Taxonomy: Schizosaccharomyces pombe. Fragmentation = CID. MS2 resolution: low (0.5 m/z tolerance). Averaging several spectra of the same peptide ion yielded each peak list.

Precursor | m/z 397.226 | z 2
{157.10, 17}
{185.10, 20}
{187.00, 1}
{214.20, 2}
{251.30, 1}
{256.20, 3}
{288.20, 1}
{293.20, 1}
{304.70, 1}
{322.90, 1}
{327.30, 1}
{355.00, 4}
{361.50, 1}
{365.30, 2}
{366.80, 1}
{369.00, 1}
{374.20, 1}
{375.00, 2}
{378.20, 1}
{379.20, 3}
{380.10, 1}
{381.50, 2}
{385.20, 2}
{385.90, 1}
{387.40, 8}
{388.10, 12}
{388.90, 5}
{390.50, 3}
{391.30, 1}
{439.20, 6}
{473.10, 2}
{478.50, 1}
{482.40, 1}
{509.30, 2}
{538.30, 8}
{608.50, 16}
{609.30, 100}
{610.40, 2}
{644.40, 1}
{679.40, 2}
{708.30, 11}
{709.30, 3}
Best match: AIAVYEK
Chance of being right: 90%
PTMs: none
Molecular formula: C37H60N8O11
Calculated mass: 792.4382 Da
Backbone bonds with an ion: 3 of 6
Protein: dTTP/UTP pyrophosphatase (SPAC3G6.03c, O14141)
Order taken from the database: A1-I2, Y5-K7
Identified fragments:
{157.10, 17} a2
{185.10, 20} b2
{187.00, 1} ?
{214.20, 2} ?
{251.30, 1} ?
{256.20, 3} b3
{288.20, 1} ?
{293.20, 1} ?
{304.70, 1} ?
{322.90, 1} ?
{327.30, 1} ?
{355.00, 4} ?
{361.50, 1} ?
{365.30, 2} ?
{366.80, 1} ?
{369.00, 1} ?
{374.20, 1} ?
{375.00, 2} ?
{378.20, 1} ?
{379.20, 3} ?
{380.10, 1} ?
{381.50, 2} ?
{385.20, 2} ?
{385.90, 1} ?
{387.40, 8} ?
{388.10, 12} precursor-H2O++
{388.90, 5} ?
{390.50, 3} ?
{391.30, 1} ?
{439.20, 6} y3
{473.10, 2} ?
{478.50, 1} ?
{482.40, 1} ?
{509.30, 2} ?
{538.30, 8} y4
{608.50, 16} ?
{609.30, 100} y5
{610.40, 2} y5 iso1
{644.40, 1} ?
{679.40, 2} ?
{708.30, 11} ?
{709.30, 3} ?